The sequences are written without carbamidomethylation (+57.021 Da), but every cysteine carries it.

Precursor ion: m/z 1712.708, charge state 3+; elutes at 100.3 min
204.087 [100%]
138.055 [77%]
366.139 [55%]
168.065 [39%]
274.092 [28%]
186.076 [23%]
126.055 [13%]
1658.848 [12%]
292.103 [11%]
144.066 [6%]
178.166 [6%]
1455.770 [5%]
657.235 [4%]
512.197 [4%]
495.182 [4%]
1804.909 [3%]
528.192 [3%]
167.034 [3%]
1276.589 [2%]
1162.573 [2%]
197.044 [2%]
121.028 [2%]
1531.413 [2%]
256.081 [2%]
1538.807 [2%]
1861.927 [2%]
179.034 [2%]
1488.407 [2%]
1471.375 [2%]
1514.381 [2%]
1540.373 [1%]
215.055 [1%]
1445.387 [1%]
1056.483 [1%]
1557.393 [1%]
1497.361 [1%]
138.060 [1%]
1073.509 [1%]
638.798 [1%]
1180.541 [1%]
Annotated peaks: no ion series assigned
Potential peptides: unidentified

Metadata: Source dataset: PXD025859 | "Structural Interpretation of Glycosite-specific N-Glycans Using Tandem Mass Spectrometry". The sample: organism: Mus musculus; material: brain; treatment: untreated; extract: C18 desalting, MAX then HILIC glycopeptide enrichment. The proteins were cleaved with trypsin. Instrument: Orbitrap Fusion Lumos, HCD.